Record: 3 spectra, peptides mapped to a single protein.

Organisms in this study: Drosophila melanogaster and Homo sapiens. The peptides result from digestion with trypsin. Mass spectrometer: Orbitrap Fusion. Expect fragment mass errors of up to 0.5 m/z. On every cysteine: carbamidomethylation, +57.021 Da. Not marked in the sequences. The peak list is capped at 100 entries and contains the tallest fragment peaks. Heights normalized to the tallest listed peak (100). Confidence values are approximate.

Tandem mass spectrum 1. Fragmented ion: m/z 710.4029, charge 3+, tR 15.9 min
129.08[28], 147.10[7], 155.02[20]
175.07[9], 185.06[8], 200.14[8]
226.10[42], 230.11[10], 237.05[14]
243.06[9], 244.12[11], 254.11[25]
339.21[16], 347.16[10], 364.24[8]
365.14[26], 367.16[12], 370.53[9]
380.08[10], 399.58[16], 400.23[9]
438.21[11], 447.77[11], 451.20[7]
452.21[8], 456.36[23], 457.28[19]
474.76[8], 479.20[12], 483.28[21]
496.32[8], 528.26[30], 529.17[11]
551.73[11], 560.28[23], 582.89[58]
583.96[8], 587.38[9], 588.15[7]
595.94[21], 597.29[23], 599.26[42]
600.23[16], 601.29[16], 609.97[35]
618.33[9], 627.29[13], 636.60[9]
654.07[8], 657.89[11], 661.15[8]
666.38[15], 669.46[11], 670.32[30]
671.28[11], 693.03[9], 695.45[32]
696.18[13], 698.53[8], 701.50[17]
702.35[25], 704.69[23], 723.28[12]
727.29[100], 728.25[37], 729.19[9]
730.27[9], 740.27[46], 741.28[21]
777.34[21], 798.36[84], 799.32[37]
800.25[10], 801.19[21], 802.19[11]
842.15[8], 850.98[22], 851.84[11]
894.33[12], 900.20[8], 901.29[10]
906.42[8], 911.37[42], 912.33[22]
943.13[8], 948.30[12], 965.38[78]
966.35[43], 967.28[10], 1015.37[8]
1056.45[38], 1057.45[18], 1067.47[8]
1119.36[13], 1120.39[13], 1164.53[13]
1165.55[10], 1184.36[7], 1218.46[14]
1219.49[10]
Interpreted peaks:
y1	147.10
y2-H2O	226.10
y2	244.12
y8 2+	364.24
y3	400.23
b9 2+	447.77
y10 2+	456.36
b10 2+	483.28
y5	528.26
y5 isotope	529.17
b12 2+	560.28
y13 2+	582.89
y6	599.26
y6 isotope	600.23
b13 2+	609.97
y14 2+	618.33
b6	627.29
b14 2+	666.38
y7	670.32
y7 isotope	671.28
y16 2+	695.45
b7-NH3	723.28
y8	727.29
y8 isotope	728.25
b16 2+	730.27
b7	740.27
b7 isotope	741.28
y9	798.36
y9 isotope	799.32
b9	894.33
y10	911.37
y10 isotope	912.33
b10 or y21 2+	965.38
y12	1067.47
y13	1164.53
y13 isotope	1165.55
b13	1218.46
b13 isotope	1219.49
Likeliest peptide: KAQANNLPGAPGVIAGAAAGRPK (prob. 99%)

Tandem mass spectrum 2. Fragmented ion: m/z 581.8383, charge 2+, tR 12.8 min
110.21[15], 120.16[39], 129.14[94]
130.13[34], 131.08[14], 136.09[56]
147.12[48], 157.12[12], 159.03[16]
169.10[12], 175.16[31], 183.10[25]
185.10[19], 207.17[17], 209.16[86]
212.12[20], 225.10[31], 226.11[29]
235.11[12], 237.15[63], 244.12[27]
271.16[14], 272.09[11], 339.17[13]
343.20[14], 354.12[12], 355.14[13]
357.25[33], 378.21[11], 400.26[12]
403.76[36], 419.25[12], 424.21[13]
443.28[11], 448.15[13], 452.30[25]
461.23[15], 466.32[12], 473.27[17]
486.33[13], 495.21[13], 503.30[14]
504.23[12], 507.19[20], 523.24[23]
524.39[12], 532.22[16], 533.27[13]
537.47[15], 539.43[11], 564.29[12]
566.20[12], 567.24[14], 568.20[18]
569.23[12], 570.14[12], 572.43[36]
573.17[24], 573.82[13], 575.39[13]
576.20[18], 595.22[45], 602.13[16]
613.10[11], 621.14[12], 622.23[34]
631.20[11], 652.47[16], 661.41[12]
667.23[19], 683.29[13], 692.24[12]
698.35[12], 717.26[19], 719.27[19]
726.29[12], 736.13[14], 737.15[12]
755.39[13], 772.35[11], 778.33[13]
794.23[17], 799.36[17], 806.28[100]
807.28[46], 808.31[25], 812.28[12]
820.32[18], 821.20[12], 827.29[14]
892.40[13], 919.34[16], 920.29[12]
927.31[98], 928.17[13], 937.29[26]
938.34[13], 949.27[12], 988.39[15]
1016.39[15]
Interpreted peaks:
y1-H2O	129.14
y1	147.12
b2	271.16
y3-H2O	339.17
y3	357.25
b7 2+	403.76
y5	568.20
p-H2O 2+	572.43
b5	595.22
y6	667.23
b6	692.24
b7	806.28
b7 isotope	807.28
y8	892.40
b9	1016.39
Likeliest peptide: NRPQVPNPIK (prob. 99%)

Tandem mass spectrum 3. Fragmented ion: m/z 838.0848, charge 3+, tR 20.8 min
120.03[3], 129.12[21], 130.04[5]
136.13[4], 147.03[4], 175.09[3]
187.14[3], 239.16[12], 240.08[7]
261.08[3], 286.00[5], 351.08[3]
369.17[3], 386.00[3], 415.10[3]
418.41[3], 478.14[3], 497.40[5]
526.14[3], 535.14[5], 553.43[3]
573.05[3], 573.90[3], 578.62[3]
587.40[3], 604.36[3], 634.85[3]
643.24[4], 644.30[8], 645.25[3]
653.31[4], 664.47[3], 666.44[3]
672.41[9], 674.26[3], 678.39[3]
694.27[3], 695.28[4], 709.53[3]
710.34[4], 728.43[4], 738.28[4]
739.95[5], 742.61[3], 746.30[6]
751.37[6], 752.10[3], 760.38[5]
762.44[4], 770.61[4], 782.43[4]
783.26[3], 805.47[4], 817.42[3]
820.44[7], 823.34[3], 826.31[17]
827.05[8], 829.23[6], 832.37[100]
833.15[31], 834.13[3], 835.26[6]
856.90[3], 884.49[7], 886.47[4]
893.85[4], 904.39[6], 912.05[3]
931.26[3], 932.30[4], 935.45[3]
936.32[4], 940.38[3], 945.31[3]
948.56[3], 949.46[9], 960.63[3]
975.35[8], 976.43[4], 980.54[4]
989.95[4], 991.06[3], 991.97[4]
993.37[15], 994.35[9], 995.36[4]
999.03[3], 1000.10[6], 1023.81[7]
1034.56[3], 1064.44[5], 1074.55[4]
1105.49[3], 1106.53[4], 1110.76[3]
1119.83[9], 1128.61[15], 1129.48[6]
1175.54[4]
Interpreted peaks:
immonium F	120.03
b2 2+ or y1-H2O	129.12
immonium Y	136.13
y1	147.03
b2-H2O	239.16
y4	478.14
y6	672.41
p-H2O 3+	832.37
b8	949.46
y9	993.37
y9 isotope	994.35
y10	1106.53
y20-H2O 2+ or y20-NH3 2+	1119.83
y20 2+	1128.61
Likeliest peptide: QKEETEGFKIDTLGTYHGMSLK (prob. 99%)

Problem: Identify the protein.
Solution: Hyrax (hyx, Q9VHI1, Drosophila melanogaster).

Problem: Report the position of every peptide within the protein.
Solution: NRPQVPNPIK (264-273), QKEETEGFKIDTLGTYHGMSLK (301-322), KAQANNLPGAPGVIAGAAAGRPK (333-355).

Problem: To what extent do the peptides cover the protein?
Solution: 10% (55 of 538 residues).